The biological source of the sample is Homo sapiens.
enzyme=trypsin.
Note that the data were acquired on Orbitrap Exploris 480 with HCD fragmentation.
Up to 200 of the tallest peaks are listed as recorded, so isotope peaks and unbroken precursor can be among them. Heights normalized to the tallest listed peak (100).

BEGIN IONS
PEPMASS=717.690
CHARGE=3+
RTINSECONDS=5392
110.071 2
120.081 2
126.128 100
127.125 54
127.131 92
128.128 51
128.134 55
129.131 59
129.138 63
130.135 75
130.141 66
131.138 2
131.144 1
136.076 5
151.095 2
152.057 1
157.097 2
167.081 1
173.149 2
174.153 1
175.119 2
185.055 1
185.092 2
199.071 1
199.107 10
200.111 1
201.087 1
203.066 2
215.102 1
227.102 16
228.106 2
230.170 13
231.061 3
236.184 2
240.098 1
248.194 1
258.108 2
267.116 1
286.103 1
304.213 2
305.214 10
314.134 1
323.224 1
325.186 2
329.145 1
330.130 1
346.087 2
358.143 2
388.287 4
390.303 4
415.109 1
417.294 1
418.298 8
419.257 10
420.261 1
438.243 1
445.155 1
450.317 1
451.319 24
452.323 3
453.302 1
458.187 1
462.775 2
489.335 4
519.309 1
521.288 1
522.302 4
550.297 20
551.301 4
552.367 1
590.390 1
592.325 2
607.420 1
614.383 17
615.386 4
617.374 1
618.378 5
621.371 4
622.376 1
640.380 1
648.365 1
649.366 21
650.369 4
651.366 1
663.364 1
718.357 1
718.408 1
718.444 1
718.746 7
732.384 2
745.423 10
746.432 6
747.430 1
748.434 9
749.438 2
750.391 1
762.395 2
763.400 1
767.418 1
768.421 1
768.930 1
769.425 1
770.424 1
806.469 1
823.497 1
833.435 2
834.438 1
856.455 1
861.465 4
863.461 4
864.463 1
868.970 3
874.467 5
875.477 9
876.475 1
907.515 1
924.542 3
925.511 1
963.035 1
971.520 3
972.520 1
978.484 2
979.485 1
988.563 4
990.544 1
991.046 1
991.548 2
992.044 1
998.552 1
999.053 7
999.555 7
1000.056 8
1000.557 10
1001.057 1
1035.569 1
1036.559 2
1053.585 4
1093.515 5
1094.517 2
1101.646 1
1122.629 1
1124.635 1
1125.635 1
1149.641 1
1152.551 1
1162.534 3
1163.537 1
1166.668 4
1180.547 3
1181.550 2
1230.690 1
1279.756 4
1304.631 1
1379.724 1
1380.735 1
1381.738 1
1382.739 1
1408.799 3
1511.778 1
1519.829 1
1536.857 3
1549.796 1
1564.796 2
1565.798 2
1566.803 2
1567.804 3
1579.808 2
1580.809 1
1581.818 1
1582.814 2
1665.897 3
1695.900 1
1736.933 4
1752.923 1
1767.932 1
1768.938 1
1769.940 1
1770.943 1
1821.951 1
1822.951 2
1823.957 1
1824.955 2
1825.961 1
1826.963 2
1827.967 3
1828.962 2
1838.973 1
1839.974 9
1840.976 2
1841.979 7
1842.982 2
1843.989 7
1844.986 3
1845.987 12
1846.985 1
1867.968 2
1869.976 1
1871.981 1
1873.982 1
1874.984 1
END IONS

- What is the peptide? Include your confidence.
  (tmtpro)-NMVVDDDSPEMYK(tmtpro)
Conf.: 0.99
Close rivals: n/a

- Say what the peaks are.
    451.319 y1
  614.383 y2
  745.423 y3
  874.467 y4
  971.520 y5
  419.257 b1
  550.297 b2
  649.366 b3
  748.434 b4
  863.461 b5
  978.484 b6
  1093.515 b7
  1180.547 b8
  856.455 y4-H2O
  1162.534 b8-H2O
  522.302 a2
  621.371 a3
  1152.551 a8
  314.134 int(SPE)
  330.130 int(VDD)
  346.087 int(DDD)
  358.143 int(PEM)
  445.155 int(VDDD)
  136.076 imm. Y
  305.214 intact tag
  126.128 reporter
  127.125 reporter
  127.131 reporter
  128.128 reporter
  128.134 reporter
  129.131 reporter
  129.138 reporter
  130.135 reporter
  130.141 reporter
  131.138 reporter
  131.144 reporter
  420.261 b1 M+1
  452.323 y1 M+1
  551.301 b2 M+1
  615.386 y2 M+1
  622.376 a3 M+1
  650.369 b3 M+1
  746.432 y3 M+1
  747.430 y3 M+2
  749.438 b4 M+1
  864.463 b5 M+1
  972.520 y5 M+1
  979.485 b6 M+1
  1094.517 b7 M+1
  1163.537 b8-H2O M+1
  1181.550 b8 M+1

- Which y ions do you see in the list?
  y1, y2, y3, y4 and y5.

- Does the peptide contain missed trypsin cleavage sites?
  No site was missed.

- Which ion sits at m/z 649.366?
  The identity of the m/z 649.366 peak is b3: the first 3 residues (NMV), charge 1+.

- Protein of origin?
  Nexilin (NEXN, Q0ZGT2), residues 350 to 362.